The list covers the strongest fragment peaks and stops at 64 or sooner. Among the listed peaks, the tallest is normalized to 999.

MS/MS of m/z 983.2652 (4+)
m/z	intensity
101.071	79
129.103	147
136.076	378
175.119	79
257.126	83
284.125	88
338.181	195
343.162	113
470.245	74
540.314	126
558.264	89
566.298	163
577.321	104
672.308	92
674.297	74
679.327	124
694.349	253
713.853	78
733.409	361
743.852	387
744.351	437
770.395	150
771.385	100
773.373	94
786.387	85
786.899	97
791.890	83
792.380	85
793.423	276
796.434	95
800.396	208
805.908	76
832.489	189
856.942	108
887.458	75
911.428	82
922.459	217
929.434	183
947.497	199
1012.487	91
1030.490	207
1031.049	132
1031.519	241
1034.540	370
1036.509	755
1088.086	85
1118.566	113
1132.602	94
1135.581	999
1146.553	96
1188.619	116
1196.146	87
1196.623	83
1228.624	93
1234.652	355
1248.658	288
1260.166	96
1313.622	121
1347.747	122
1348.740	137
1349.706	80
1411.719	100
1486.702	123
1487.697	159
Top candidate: AGMPLSDGSITPADILAIKGPSAVQQYLVNEVQEVYR (highly likely, 90%)
Theoretical neutral mass: 3929.0245 Da | Precursor mass error: +1.8 ppm | Explained intensity: 51% | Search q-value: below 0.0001 | Measured neutral mass: 3929.032 Da | Stretches of unproven order: A1-L5, S6-D7, G8-I10, P12-D14, I15-Q25, E34-V35
Fragment matches:
a(2)	101.07
Y immonium	136.08
y(1)	175.12
internal QQ	257.13
internal PAD	284.13
y(2)	338.18
internal VNE	343.16
b(5)	470.25
y(4)	566.30
b(7)	672.31
y(5)	694.35
y(12)^2	770.40
y(6)	793.42
b(10)-H2O	911.43
y(7)	922.46
b(10)	929.43
b(11)-H2O	1012.49
b(11)	1030.49
y(18)-NH3^2	1031.52
y(8)	1036.51
y(9)-NH3	1118.57
y(9)	1135.58
b(25)^2	1196.15
y(10)	1248.66
b(26)^2	1260.17
b(14)	1313.62
y(11)	1411.72
Another precursor seems to contribute: TKVDDDVLDNLEEILVTSDVGVDTTLK [z=3] - y(5) 577.32, b(6) 674.30, y(7) 733.41, b(7) 773.37, y(10) 1034.54, y(12) 1234.65, y(13) 1347.75, b(13) 1486.70

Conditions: The study covers Cellulophaga lytica and Pseudosulfitobacter pseudonitzschiae. Cells harvested from RMAR agar plates, lysed in SDS/DTT buffer by sonication, digested using protein aggregation capture on microparticles; nano-LC (nLC1000) Orbitrap Exploris 480 data-dependent MS/MS, label-free quantification with MaxQuant. Sample conditions: material: cells from agar colonies; medium: RMAR agar (1.2% agar). Peptides were generated by digestion with trypsin. Instrument = Orbitrap Exploris 480; fragmentation = HCD.